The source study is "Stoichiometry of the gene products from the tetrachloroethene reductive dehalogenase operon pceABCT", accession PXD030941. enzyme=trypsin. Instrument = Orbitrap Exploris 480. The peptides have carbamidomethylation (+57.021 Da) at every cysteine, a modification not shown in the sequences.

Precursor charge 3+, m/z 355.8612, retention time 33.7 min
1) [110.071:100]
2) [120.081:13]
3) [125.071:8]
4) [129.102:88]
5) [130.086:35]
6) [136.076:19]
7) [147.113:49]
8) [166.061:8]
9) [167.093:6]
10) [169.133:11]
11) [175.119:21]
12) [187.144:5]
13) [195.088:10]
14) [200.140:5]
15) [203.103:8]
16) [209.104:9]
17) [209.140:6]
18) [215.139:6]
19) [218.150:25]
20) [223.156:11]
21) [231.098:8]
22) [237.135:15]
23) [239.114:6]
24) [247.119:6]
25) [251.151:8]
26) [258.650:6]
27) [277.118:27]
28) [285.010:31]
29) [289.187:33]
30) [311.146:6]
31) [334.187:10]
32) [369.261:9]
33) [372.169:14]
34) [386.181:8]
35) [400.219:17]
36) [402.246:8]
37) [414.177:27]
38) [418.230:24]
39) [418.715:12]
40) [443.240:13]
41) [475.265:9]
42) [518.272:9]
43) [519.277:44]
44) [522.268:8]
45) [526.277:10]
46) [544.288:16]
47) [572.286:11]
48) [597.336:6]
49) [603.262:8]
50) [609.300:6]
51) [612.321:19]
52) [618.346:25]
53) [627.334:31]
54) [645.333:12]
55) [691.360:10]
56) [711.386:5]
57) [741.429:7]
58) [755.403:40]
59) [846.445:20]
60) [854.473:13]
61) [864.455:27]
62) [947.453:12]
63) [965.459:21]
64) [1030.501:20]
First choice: NPVHVTEAAK 99%
PTMs: none; Molecular formula: C46H76N14O15; Calculated monoisotopic mass: 1064.5615 Da; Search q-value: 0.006; Stretches of unproven order: N1-P2
Interpreted peaks:
- 147.113: y1+
- 218.150: y2+
- 289.187: y3+
- 418.230: y4+
- 519.277: y5+
- 618.346: y6+
- 755.403: y7+
- 854.473: y8+
- 129.102: y1-H2O+
- 130.086: y1-NH3+
- 200.140: y2-H2O+
- 400.219: y4-H2O+
- 334.187: PVH internal
- 110.071: H immonium